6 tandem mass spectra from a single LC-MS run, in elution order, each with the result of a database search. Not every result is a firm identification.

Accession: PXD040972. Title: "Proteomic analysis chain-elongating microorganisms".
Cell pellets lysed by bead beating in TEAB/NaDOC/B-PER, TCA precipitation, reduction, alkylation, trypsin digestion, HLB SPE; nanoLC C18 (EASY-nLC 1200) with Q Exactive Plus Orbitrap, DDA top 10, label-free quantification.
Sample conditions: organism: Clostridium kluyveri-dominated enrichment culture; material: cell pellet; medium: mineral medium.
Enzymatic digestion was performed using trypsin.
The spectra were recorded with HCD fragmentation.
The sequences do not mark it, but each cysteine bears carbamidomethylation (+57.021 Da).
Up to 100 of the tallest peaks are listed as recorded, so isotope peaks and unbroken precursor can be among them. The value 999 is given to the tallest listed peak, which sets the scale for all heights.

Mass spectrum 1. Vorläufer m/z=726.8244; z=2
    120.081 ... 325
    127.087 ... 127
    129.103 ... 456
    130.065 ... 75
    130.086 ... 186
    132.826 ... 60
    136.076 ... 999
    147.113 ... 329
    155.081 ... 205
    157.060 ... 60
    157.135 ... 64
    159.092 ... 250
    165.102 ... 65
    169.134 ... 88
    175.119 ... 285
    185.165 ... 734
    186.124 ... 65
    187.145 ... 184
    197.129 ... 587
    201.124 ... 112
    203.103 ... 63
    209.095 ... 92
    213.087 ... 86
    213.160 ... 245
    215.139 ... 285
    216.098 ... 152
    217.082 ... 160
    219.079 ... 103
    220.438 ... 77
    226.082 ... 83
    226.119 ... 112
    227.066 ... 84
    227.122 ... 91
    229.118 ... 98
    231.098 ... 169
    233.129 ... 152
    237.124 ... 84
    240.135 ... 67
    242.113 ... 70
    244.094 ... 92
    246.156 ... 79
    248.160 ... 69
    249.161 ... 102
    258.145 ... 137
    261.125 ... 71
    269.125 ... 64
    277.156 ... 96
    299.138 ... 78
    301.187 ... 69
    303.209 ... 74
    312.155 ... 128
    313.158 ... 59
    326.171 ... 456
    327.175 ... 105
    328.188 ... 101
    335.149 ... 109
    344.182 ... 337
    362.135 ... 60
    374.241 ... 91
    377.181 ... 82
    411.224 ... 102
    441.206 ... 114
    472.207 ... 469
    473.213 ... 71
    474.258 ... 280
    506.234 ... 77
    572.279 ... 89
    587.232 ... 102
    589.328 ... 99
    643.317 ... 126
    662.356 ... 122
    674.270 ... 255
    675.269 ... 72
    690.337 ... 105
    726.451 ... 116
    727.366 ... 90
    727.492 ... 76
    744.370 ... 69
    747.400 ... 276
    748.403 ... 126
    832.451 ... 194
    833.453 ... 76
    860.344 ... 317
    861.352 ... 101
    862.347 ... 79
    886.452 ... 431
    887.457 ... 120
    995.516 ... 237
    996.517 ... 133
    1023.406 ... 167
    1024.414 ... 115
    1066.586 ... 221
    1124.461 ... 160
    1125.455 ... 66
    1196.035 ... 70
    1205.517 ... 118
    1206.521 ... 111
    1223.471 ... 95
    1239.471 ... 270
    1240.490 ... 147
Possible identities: {"VIDTYWSDHCR selected as M+1": 0.99}
Calculated monoisotopic mass: 1450.6299 Da
Intensity explained: 31%
Ions assigned: 175.119 -> y1, 335.149 -> y2, 472.207 -> y3, 587.232 -> y4, 674.270 -> y5, 860.344 -> y6, 1023.406 -> y7, 1124.461 -> y8, 1239.471 -> y9, 213.160 -> b2, 328.188 -> b3, 411.224 -> b4-H2O, 185.165 -> a2, 136.076 -> imm Y, 159.092 -> imm W, 473.213 -> y3 isotope, 675.269 -> y5 isotope, 861.352 -> y6 isotope, 1024.414 -> y7 isotope, 1125.455 -> y8 isotope

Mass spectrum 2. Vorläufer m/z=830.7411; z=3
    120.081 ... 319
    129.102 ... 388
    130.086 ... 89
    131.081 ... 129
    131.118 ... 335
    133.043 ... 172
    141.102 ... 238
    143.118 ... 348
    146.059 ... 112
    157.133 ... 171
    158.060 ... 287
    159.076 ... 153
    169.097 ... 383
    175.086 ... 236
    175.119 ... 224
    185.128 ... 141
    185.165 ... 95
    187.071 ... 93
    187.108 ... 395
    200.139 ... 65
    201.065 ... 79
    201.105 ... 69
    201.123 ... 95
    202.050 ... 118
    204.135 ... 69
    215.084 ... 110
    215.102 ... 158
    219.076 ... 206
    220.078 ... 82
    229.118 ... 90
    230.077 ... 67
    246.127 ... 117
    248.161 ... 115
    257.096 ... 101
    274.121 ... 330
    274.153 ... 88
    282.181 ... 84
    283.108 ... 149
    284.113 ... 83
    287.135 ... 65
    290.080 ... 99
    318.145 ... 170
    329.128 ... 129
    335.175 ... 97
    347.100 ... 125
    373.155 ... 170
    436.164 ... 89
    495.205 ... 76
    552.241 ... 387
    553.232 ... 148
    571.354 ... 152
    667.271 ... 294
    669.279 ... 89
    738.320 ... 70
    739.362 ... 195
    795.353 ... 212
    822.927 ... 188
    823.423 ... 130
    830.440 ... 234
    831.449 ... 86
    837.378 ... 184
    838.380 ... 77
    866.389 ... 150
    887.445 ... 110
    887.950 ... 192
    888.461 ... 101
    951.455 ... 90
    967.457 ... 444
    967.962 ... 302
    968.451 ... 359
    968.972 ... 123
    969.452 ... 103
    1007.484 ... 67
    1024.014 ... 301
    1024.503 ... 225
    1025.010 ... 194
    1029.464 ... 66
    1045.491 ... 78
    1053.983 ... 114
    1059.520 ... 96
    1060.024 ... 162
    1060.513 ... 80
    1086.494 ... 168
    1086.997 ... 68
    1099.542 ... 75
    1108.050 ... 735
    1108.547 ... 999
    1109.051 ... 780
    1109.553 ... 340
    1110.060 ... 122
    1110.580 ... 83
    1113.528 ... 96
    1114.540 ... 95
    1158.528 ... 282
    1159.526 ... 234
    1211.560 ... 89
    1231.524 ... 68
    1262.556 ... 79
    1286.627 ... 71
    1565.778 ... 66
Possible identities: {"ICPALCEGSCTLGVNREPISVR selected as M+2": 0.90}
Calculated monoisotopic mass: 2487.2032 Da
Intensity explained: 35%
Ions assigned: 175.119 -> y1, 571.354 -> y5, 822.927 -> y15^2, 887.445 -> y16^2, 967.457 -> y17^2, 1024.014 -> y18^2, 1059.520 -> y19^2, 1108.050 -> y20^2, 274.121 -> b2, 1099.542 -> y20-NH3^2, 246.127 -> a2, 282.181 -> internal-PAL, 329.128 -> internal-CPA, 347.100 -> internal-CEG, 133.043 -> imm C(cam), 823.423 -> y15^2 isotope, 887.950 -> y16^2 isotope, 967.962 -> y17^2 isotope, 1060.024 -> y19^2 isotope, 1108.547 -> y20^2 isotope, 1109.051 -> y20^2 2nd isotope, 1109.553 -> y20^2 3rd isotope

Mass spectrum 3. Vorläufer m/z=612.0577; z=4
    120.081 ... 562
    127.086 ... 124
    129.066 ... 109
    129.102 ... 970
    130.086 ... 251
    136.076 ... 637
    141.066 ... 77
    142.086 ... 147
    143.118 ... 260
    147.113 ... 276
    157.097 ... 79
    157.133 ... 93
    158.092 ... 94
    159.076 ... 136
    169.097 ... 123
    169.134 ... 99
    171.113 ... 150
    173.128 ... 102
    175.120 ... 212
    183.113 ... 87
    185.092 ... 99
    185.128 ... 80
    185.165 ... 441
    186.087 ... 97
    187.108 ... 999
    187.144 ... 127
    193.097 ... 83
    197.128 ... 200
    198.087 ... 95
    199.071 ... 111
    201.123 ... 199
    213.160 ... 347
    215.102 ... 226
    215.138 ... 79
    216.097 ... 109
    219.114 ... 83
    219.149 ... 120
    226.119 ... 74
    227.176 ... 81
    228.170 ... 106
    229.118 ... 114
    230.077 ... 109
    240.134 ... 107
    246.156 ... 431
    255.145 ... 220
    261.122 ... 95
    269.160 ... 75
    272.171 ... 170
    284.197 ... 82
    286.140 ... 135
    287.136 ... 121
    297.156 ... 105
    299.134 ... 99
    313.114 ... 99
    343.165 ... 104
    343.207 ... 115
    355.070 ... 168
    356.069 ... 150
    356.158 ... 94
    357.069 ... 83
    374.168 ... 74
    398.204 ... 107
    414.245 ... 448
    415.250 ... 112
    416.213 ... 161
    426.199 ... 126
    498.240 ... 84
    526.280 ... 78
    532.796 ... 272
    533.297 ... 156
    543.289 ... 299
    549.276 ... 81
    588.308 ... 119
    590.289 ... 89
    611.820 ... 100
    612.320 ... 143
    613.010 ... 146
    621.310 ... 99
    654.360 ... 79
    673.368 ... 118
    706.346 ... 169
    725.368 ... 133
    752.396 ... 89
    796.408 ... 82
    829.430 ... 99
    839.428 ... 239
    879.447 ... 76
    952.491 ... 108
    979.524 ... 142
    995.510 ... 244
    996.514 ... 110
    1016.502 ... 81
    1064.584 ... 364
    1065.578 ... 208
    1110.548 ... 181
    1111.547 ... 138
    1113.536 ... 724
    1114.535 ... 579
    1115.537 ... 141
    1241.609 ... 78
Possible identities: {"DVTGQSVTTGGTVKPYFYEAAPR selected as M+1": 0.98}
Calculated monoisotopic mass: 2443.2020 Da
Intensity explained: 38%
Ions assigned: 175.120 -> y1, 272.171 -> y2, 343.207 -> y3, 414.245 -> y4, 543.289 -> y5, 706.346 -> y6, 1016.502 -> y8, 1113.536 -> y9, 1241.609 -> y10, 621.310 -> y10^2, 879.447 -> y16^2, 215.102 -> b2, 796.408 -> b16^2, 158.092 -> y1-NH3, 255.145 -> y2-NH3, 187.108 -> a2, 198.087 -> internal-TGG-H2O, 216.097 -> internal-TGG, 240.134 -> internal-AAP, 287.136 -> internal-TGQ, 374.168 -> internal-TGQS, 416.213 -> internal-QSVT, 120.081 -> imm F, 136.076 -> imm Y, 415.250 -> y4 isotope, 1114.535 -> y9 isotope, 1115.537 -> y9 2nd isotope

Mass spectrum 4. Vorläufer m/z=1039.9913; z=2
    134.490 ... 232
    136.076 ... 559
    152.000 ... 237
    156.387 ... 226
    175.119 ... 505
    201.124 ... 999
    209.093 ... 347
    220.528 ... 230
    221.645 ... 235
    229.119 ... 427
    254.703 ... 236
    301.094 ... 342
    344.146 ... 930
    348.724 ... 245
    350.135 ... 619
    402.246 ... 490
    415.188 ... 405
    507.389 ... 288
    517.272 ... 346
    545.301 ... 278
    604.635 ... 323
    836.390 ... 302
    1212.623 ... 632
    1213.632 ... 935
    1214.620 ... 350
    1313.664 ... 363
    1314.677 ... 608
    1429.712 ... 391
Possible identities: {"DIDAYADTPVIQEEDLNR selected as M+2": 0.90}
Calculated monoisotopic mass: 2075.9647 Da
Intensity explained: 65%
Ions assigned: 175.119 -> y1, 402.246 -> y3, 517.272 -> y4, 1212.623 -> y10, 1313.664 -> y11, 229.119 -> b2, 344.146 -> b3, 415.188 -> b4, 201.124 -> a2, 350.135 -> internal-DAY, 136.076 -> imm Y, 1213.632 -> y10 isotope, 1314.677 -> y11 isotope

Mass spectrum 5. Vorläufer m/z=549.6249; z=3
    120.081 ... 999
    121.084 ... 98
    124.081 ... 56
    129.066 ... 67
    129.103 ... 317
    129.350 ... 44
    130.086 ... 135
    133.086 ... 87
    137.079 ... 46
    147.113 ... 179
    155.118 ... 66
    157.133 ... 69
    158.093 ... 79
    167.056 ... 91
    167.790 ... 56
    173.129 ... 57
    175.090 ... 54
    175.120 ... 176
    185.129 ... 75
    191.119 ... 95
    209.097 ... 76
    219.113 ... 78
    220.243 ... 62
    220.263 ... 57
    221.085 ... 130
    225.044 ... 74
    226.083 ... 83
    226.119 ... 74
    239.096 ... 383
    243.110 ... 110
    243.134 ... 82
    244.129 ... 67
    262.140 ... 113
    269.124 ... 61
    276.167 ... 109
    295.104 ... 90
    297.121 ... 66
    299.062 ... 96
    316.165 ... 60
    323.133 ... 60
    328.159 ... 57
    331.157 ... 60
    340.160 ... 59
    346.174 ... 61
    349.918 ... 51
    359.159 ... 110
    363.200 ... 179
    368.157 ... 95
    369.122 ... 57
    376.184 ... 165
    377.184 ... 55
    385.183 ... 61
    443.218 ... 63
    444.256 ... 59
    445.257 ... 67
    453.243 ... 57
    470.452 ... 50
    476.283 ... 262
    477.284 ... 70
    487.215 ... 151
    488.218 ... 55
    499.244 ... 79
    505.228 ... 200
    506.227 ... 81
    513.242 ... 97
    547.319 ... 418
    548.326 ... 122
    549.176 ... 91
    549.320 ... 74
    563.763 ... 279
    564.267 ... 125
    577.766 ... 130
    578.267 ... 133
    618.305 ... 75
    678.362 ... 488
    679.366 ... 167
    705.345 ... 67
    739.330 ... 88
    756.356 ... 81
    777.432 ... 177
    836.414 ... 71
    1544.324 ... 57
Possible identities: {"AGNAALEEIVMAISTR selected as M+1": 0.99}
Calculated monoisotopic mass: 1644.8505 Da
Intensity explained: 30%
Ions assigned: 175.120 -> y1, 276.167 -> y2, 363.200 -> y3, 476.283 -> y4, 547.319 -> y5, 678.362 -> y6, 777.432 -> y7, 129.066 -> b2, 243.110 -> b3, 385.183 -> b5, 756.356 -> b8, 158.093 -> y1-NH3, 346.174 -> y3-NH3, 226.083 -> b3-NH3, 297.121 -> b4-NH3, 368.157 -> b5-NH3, 739.330 -> b8-NH3, 477.284 -> y4 isotope, 548.326 -> y5 isotope, 679.366 -> y6 isotope

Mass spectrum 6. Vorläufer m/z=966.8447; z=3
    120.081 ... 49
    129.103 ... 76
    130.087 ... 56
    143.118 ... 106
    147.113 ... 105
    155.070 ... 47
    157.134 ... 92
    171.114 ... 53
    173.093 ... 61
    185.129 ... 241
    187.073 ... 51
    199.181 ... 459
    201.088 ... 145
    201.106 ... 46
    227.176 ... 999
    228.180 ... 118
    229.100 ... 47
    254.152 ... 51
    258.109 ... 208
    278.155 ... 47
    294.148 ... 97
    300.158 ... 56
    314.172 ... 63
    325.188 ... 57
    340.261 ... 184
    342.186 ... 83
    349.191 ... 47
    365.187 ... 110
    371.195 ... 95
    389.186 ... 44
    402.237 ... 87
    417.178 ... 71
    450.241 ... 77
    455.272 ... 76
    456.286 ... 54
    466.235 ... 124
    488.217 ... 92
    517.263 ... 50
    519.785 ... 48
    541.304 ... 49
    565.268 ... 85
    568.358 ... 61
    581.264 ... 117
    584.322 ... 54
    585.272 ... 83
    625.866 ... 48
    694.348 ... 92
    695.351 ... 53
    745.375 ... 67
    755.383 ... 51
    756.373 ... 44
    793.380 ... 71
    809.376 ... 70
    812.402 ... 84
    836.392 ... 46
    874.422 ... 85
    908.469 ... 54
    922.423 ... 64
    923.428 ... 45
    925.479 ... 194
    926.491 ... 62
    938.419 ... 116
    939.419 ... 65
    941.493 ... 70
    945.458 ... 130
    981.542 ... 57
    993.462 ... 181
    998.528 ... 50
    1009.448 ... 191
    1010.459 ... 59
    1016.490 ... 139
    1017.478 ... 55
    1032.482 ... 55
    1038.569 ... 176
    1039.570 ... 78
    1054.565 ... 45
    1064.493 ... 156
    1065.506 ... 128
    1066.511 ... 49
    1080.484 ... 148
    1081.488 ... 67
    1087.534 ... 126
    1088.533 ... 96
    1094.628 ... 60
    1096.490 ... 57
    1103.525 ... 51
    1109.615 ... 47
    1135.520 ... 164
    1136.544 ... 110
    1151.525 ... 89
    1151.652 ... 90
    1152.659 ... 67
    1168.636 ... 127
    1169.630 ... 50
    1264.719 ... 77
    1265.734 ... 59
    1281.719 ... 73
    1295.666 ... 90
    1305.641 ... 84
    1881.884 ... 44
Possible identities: no reliable match